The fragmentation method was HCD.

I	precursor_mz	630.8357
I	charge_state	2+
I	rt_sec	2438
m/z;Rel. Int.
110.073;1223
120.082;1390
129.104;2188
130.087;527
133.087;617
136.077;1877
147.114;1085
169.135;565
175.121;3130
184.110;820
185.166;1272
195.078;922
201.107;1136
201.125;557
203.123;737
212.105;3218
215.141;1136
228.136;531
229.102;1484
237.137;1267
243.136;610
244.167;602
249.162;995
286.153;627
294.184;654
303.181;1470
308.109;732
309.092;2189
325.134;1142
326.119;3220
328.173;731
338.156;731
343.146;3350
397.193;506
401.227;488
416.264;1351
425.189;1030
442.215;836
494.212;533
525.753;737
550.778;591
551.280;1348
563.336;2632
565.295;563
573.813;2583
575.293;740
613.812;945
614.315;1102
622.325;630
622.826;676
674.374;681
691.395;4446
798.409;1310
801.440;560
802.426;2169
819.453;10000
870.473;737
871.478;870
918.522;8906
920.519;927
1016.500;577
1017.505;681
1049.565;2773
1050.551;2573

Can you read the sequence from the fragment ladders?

The neutral mass calculated from the precursor m/z 630.8357 and charge 2+ is 1259.657 Da.

y ladder as read from the C-terminus, with water plus a proton (19.018) as the base:
y1 175.121: +156.103 = R
y2 303.181: +128.060 = Q
y3 416.264: +113.083 = L/I
y4 563.336: +147.072 = F
y5 691.395: +128.059 = Q
y6 819.453: +128.058 = Q
y7 918.522: +99.069 = V
y8 1049.565: +131.043 = M
MH+ exceeds the last y ion by 211.10, corresponding to tentatively N + P, order unknown

b ions in order from the N-terminus, measured from a proton (1.007):
b2 212.105: +211.098 = tentatively N + P, order unknown
b3 343.146: +131.041 = M
b4 442.215: +99.069 = V

These singly charged ions give only part of the sequence: (211.098 Da)MVQQFLQR. Read L as L or I.

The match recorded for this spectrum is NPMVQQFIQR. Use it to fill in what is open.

Gap 211.098 -> NP (211.096)
Whole peptide: calculated 1259.644 Da, measured 1259.657.

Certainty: almost certain
Matched peaks: Imm-F 120.082; y_1 175.121; a_2 184.110; b_2-NH3 195.078; internal PM-CO 201.107; b_2 212.105; internal VQ 228.136; internal PM 229.102; y_2-NH3 286.153; y_2 303.181; b_3-H2O 325.134; b_3-NH3 326.119; internal PMV 328.173; b_3 343.146; y_3 416.264; b_4-NH3 425.189; b_4 442.215; y_4 563.336; y_9-NH3 2+ 565.295; y_9 2+ 573.813; prec-NH3 2+ 622.325; prec-NH3 2+ 13C 622.826; y_5-NH3 674.374; y_5 691.395; y_6-NH3 802.426; y_6 819.453; y_7 918.522; y_8 1049.565